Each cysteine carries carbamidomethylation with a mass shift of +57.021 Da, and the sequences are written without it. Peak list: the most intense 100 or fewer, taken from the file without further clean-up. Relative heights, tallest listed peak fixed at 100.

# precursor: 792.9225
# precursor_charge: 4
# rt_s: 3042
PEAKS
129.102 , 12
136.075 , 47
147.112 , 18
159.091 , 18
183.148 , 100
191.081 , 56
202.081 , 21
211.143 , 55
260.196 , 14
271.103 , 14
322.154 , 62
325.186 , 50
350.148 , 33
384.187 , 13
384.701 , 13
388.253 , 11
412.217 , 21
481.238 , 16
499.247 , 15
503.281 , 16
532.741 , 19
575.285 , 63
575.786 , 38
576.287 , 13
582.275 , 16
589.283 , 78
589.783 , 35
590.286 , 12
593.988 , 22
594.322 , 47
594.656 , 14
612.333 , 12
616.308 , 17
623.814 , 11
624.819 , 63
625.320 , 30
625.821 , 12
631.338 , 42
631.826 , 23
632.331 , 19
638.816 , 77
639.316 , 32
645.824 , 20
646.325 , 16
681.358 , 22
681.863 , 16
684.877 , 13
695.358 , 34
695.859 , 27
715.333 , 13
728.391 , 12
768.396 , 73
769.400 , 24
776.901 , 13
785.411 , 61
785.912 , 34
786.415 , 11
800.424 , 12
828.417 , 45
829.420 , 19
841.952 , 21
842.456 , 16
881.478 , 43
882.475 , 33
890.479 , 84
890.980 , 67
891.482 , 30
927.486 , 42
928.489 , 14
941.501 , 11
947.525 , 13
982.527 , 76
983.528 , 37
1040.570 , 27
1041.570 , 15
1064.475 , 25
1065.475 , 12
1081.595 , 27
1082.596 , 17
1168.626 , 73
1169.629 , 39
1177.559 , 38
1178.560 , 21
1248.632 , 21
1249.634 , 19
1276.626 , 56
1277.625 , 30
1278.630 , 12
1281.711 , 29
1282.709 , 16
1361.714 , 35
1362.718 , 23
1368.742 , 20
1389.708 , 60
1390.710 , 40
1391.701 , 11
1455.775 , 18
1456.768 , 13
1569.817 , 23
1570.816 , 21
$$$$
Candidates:
* YWGKRDEELVLPINSSLSVTLHQDQLK, probability 99%
Elemental formula: C142H226N38O44
Calculated mass: 3167.6615 Da
Protein match: Diphosphomevalonate decarboxylase (MVD, P53602)
Position in protein: 23-49
Annotation:
183.148  int(LP-CO)
890.479  y16(2+)
589.283  b9(2+)
638.816  b10(2+)
982.527  y8
1168.626  y10
768.396  y6
890.980  y16(2+)+i
322.154  a2
785.411  y14(2+)
1389.708  b11
1276.626  b10
211.143  int(LP)
325.186  int(PIN)
594.322  y16(3+)+i
136.075  imm Y
881.478  y7
631.338  y5
1390.710  b11+i
1169.629  y10+i
1177.559  b9
983.528  y8+i
589.783  b9(2+)+i
1361.714  a11
695.358  b11(2+)
785.912  y14(2+)+i
350.148  b2
882.475  y7+i
639.316  b10(2+)+i
891.482  y16(2+)+2i
1277.625  b10+i
1281.711  y11
1081.595  y9
695.859  b11(2+)+i
1064.475  b8
769.400  y6+i
1362.718  a11+i
1569.817  y14
593.988  y16(3+)
1570.816  y14+i
841.952  y15(2+)
1178.560  b9+i
412.217  int(PINS)
202.081  int(NS)
1248.632  a10
1368.742  y12
532.741  b8(2+)
1249.634  a10+i
147.112  y1
1455.775  y13
159.091  imm W
1082.596  y9+i
1282.709  y11+i
842.456  y15(2+)+i
503.281  y4
499.247  int(PINSS)
594.656  y16(3+)+2i
260.196  y2
776.901  y14-NH3(2+)
1456.768  y13+i
384.701  y6(2+)
684.877  y12(2+)
1278.630  b10+2i
1065.475  b8+i
612.333  int(PINSSL)
590.286  b9(2+)+2i
129.102  y1-H2O
728.391  y13(2+)
800.424  b13(2+)
786.415  y14(2+)+2i
388.253  y3

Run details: Organism(s): Homo sapiens. Sample details: clinical group: histologically normal; time: fetal; material: testis; extract: basic reversed-phase peptide fractionation; method: basic reversed-phase fractionation, LTQ Orbitrap Elite; fraction: 17. Digestion: trypsin. For these spectra the fragmentation method was HCD.